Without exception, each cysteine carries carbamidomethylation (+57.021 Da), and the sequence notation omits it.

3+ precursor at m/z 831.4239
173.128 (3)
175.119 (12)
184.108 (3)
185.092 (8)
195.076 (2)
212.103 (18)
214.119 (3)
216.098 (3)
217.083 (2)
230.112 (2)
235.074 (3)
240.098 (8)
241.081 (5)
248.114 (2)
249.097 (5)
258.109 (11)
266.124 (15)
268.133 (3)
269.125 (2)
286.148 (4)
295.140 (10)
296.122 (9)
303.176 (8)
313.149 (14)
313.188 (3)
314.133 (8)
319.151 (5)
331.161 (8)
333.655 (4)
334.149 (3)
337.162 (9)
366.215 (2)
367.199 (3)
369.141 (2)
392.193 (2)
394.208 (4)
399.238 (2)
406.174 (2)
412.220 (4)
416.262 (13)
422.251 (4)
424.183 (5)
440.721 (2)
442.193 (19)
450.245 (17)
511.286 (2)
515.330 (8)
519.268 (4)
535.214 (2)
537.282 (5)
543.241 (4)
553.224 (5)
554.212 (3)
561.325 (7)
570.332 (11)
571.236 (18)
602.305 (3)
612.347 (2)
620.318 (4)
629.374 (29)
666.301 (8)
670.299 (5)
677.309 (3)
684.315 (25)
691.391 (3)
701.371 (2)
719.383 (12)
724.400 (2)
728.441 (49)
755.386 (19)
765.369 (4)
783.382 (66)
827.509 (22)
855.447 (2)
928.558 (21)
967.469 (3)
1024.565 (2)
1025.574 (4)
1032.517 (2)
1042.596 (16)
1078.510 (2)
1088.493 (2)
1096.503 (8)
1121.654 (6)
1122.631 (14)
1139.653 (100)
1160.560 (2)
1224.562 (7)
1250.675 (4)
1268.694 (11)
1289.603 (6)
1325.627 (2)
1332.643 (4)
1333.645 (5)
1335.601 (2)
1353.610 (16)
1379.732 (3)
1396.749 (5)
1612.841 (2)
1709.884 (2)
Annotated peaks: y1 175.12, int PN-CO 184.11, int PS 185.09, int PN 212.10, int VN 214.12, int NT 216.10, int SE 217.08, int EQ-CO 230.11, int SM[Oxidation] 235.07, int EQ-H2O 240.10, b2-H2O 248.11, b2-NH3 249.10, int EQ 258.11, b2 266.12, y2-NH3 286.15, int PNT-H2O 295.14, int PSE-H2O 296.12, y2 303.18, int PNT 313.15, int QAI 313.19, int PSE 314.13, b3-H2O 319.15, b6-H2O^2 333.66, b6-NH3^2 334.15, b3 337.16, b7^2 392.19, y3-NH3 399.24, int PNTV 412.22, y3 416.26, a4 422.25, b8^2 440.72, int PSEQ 442.19, b4 450.25, int PNTVV 511.29, y4 515.33, b5-H2O 519.27, b5 537.28, y10-H2O^2 561.33, y10^2 570.33, int PSEQE 571.24, y5-NH3 612.35, b6-CH4SO 620.32, y5 629.37, b6-H2O 666.30, b12^2 677.31, b6 684.32, b7-CH4SO 719.38, y6 728.44, a7 755.39, b7-H2O 765.37, b7 783.38, y7 827.51, y15^2 855.45, y8 928.56, b9 967.47, y9-NH3 1025.57, b10-CH4SO 1032.52, y9 1042.60, b10-H2O 1078.51, b10 1096.50, y10-H2O 1121.65, y10-NH3 1122.63, y10 1139.65, b11 1224.56, y11-H2O 1250.68, y11 1268.69, b12-CH4SO 1289.60, b12-H2O 1335.60, b12 1353.61, y12-NH3 1379.73, y12 1396.75, y14 1612.84, y15 1709.88
Hits:
#1 HQAISM[Oxidation]VPSEQEPNTVVNVLQR (confident, 99%)
Mods: oxidation on M6
Molecular formula: C105H174N32O36S
Theoretical neutral mass: 2491.2489 Da
Precursor mass error: +0.4 ppm
From protein: Protein GrpE (grpE, Q1LPN6)
Protein positions: 139-160
Organism: Cupriavidus metallidurans
Order not shown by the fragments: H1-Q2

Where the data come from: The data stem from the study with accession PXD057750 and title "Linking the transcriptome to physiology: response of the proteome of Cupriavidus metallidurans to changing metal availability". Biological source: Cupriavidus metallidurans CH34. Sample conditions: medium: Tris-buffered mineral salt medium with sodium gluconate. Proteolysis was carried out with trypsin. Fragmentation was carried out by HCD, with Orbitrap Exploris 480 as the instrument.